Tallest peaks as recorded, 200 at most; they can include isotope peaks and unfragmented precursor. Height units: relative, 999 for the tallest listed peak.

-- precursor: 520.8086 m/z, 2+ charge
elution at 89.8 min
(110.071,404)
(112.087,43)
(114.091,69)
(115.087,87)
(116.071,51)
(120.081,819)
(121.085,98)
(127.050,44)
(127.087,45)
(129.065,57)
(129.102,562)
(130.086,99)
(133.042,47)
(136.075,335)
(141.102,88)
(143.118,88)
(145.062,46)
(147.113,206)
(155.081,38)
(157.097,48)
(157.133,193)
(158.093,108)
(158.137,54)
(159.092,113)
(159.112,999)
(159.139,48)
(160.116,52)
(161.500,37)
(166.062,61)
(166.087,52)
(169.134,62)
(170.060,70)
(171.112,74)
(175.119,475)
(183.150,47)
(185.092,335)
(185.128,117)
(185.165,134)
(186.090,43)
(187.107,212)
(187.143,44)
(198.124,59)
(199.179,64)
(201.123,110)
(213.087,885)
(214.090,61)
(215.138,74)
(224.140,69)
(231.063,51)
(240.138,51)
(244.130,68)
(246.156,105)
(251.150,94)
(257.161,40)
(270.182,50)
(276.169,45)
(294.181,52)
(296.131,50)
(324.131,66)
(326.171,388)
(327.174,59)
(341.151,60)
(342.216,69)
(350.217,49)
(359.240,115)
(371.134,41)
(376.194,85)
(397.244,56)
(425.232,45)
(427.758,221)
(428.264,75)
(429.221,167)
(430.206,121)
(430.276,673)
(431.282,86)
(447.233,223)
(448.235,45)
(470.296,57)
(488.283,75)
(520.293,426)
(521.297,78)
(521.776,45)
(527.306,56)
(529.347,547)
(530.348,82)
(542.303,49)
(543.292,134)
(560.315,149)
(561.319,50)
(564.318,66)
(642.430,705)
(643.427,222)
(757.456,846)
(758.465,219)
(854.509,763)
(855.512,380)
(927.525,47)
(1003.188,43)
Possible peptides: {"SVPDLVALAR": "99%"}
Modified residues: none; Elemental formula: C46H81N13O14; Monoisotopic mass: 1039.6026 Da; Precursor error: +0.1 ppm; Share of listed intensity explained: 57%; Bond coverage: 8 of 9; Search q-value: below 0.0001; Protein match: Extra-cytoplasmic solute receptor (Bug) (bug, Q1LEW2); Position in protein: 141-150; Species: Cupriavidus metallidurans; Order taken from the database: S1-V2
What each peak is:
- immonium R-NH3, 112.087
- internal-VA-CO, 143.118
- internal-AL-CO, 157.133
- y1-NH3, 158.093
- internal-AL-CO M+1, 158.137
- a2, 159.112
- a2 M+1, 160.116
- internal-VA, 171.112
- y1, 175.119
- internal-PD-CO, 185.092
- internal-AL, 185.128
- b2, 187.107
- internal-PD, 213.087
- internal-PD M+1, 214.090
- y2, 246.156
- internal-PDL, 326.171
- internal-PDL M+1, 327.174
- y3-NH3, 342.216
- y3, 359.240
- y8^2, 427.758
- y8^2 M+1, 428.264
- y4, 430.276
- y4 M+1, 431.282
- y5, 529.347
- y5 M+1, 530.348
- y6, 642.430
- y6 M+1, 643.427
- y7, 757.456
- y7 M+1, 758.465
- y8, 854.509
- y8 M+1, 855.512

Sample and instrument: Organism(s): Cupriavidus metallidurans CH34. Recorded for this sample: medium: Tris-buffered mineral salt medium with sodium gluconate. The digestion used trypsin. Instrument and fragmentation method: Orbitrap Exploris 480, HCD.